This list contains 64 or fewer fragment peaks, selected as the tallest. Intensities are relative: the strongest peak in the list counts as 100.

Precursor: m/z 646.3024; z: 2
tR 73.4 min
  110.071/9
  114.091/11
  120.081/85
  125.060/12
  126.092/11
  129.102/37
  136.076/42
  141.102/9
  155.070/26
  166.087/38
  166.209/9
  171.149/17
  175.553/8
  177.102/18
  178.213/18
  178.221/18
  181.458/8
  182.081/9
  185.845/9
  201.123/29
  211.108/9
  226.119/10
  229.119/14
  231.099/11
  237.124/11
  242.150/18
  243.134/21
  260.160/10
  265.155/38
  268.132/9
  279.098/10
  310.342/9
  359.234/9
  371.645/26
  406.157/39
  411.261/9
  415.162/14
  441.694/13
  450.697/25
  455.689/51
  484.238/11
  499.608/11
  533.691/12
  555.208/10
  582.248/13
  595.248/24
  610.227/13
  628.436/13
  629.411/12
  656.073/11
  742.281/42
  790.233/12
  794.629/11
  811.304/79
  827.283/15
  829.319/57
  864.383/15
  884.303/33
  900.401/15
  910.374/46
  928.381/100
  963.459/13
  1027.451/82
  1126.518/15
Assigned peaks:
166.087: y1 +F
265.155: y2 +V
595.248: b5
742.281: b6 +M(ox)
371.645: b6^2
829.319: b7 +S
415.162: b7^2
928.381: b8 +V
1027.451: b9 +V
1126.518: b10 +V
811.304: b7-H2O
406.157: b7-H2O^2
864.383: b8-CH4SO
910.374: b8-H2O
455.689: b8-H2O^2
963.459: b9-CH4SO
201.123: int. DL-CO
229.119: int. DL
110.071: imm H
120.081: imm F
Proposed sequence: NHDDLM(ox)SVVVF 99%
Chemical formula: C56H86N14O19S | Cleavages seen: 6 of 10 | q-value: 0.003 | Protein match: Bridge-like lipid transfer protein family member 3B (BLTP3B, A0JNW5) | Location: 1185-1195 | Protein's organism: Homo sapiens | Precursor neutral mass: 1290.590 Da | Residues whose order the peaks leave open: N1-L5

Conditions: Organism(s): Homo sapiens. Experimental condition: extract: HLA-I bound peptides (immunoprecipitation). The peptides under study were measured in the absence of a protease digestion step. Fragmentation was carried out by HCD, with Orbitrap Fusion Lumos as the instrument.